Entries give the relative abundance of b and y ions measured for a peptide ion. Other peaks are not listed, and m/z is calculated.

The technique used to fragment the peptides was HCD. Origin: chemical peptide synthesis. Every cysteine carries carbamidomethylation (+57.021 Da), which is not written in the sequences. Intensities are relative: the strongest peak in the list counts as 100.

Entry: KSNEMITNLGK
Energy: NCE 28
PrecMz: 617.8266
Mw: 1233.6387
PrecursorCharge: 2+
mass_to_charge: [147.113, 204.134, 216.134, 317.218, 330.177, 431.261, 459.220, 459.721, 516.263, 532.309, 590.260, 645.393, 703.344, 776.433, 804.392, 905.476, 918.435, 1019.519, 1031.519, 1088.541, 1106.551]
RelativeIntensity: [22, 63, 13, 20, 4, 13, 10, 1, 3, 43, 18, 27, 28, 36, 10, 17, 25, 33, 29, 24, 100]
assignment: ["y1", "y2", "b2", "y3", "b3", "y4", "b4", "b8^2", "b9^2", "y5", "b5", "y6", "b6", "y7", "b7", "y8", "b8", "y9", "b9", "b10", "y10"]

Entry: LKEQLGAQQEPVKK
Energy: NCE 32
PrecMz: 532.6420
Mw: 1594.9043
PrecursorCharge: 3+
mass_to_charge: [147.113, 236.168, 242.186, 275.208, 335.200, 364.719, 370.719, 374.276, 428.748, 434.748, 464.267, 471.329, 492.777, 498.777, 499.287, 549.319, 563.299, 600.372, 612.372, 613.349, 661.359, 677.870, 725.407, 728.430, 740.430, 741.917, 856.489, 868.489, 927.526, 984.547, 996.547, 1097.631, 1125.590, 1321.711]
RelativeIntensity: [29, 10, 29, 33, 3, 4, 6, 5, 7, 11, 8, 100, 23, 5, 18, 23, 4, 26, 13, 11, 2, 59, 2, 38, 20, 30, 14, 12, 6, 20, 3, 10, 3, 1]
assignment: ["y1", "y4^2", "b2", "y2", "b6^2", "y6^2", "b7^2", "y3", "y7^2", "b8^2", "y8^2", "y4", "y9^2", "b9^2", "b4", "y10^2", "b10^2", "y5", "b5", "y11^2", "b12^2", "y12^2", "b13^2", "y6", "b7", "y13^2", "y7", "b8", "y8", "y9", "b9", "y10", "b10", "b12"]

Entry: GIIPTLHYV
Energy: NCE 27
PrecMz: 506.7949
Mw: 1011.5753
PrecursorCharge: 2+
mass_to_charge: [118.086, 171.113, 281.150, 284.197, 365.200, 418.208, 421.742, 531.293, 632.340, 729.393, 842.477]
RelativeIntensity: [1, 18, 2, 12, 46, 7, 14, 3, 4, 100, 8]
assignment: ["y1", "b2", "y2", "b3", "y6^2", "y3", "y7^2", "y4", "y5", "y6", "y7"]

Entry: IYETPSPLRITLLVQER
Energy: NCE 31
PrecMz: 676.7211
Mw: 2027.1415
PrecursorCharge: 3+
mass_to_charge: [175.119, 277.155, 406.197, 507.245, 531.289, 644.373, 669.417, 712.933, 757.457, 761.459, 811.983, 858.504, 876.504, 958.036]
RelativeIntensity: [7, 21, 6, 2, 3, 4, 7, 6, 1, 100, 46, 3, 99, 33]
assignment: ["y1", "b2", "b3", "b4", "y4", "y5", "y11^2", "y12^2", "y6", "y13^2", "y14^2", "y7", "y15^2", "y16^2"]

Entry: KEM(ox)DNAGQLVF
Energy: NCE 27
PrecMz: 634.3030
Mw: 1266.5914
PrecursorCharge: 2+
mass_to_charge: [166.086, 265.155, 353.147, 378.239, 381.658, 405.180, 445.687, 502.229, 520.207, 551.763, 705.287, 762.309, 890.367, 1003.451, 1102.520]
RelativeIntensity: [14, 21, 3, 2, 10, 2, 33, 37, 2, 5, 9, 9, 97, 100, 9]
assignment: ["y1", "y2", "b6^2", "y3", "b7^2", "b3", "b8^2", "b9^2", "b4", "b10^2", "b6", "b7", "b8", "b9", "b10"]

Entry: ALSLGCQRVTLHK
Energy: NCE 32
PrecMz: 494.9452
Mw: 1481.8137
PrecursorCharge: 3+
mass_to_charge: [147.113, 185.128, 272.160, 284.172, 397.256, 498.303, 521.285, 549.795, 606.338, 649.854, 706.396, 1098.584]
RelativeIntensity: [9, 20, 7, 12, 2, 2, 3, 34, 19, 100, 5, 4]
assignment: ["y1", "b2", "b3", "y2", "y3", "y4", "y8^2", "y9^2", "y10^2", "y11^2", "y12^2", "y9"]